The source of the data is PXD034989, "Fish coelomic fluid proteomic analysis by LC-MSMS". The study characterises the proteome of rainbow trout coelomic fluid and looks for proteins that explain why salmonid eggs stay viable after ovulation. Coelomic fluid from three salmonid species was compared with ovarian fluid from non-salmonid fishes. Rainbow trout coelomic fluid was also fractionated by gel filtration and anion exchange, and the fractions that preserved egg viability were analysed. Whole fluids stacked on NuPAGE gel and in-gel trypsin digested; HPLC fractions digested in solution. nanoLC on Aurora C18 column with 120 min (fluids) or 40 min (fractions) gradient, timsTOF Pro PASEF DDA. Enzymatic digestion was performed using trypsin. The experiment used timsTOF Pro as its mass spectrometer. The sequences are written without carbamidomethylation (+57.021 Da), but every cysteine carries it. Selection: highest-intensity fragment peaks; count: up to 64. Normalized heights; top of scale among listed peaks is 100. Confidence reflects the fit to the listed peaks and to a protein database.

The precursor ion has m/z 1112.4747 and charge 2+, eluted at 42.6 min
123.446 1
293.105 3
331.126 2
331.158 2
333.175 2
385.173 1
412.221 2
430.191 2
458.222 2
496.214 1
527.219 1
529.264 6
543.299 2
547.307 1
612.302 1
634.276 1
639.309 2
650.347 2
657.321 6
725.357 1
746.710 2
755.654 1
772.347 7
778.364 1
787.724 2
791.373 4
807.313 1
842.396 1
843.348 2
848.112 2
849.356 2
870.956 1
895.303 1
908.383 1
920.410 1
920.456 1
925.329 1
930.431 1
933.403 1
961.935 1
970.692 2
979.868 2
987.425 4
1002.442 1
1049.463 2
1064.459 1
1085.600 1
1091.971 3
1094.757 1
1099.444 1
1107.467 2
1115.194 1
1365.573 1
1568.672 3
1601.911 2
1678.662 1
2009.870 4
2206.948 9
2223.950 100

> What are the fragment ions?
mz,ion
331.126,QDS internal
333.175,y3
458.222,b5
529.264,b6
547.307,y5
639.309,b7-H2O
657.321,b7
772.347,b8
791.373,y7
920.410,y8
933.403,y17^2+
961.935,y18^2+
987.425,b10
1049.463,y9
1365.573,y12
1678.662,y15-NH3
2009.870,y19
2223.950,p

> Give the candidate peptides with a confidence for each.
1. VDSGVAQDSQGMEEEDTLGEK (confident)

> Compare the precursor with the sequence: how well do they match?
That is an error of -6.1 ppm, since the calculated m/z is 1112.4815.

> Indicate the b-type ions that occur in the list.
b5, b6, b7, b8 and b10.

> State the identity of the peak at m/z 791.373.
The peak at m/z 791.373 belongs to y7, i.e. the last 7 residues (EDTLGEK), charge 1+.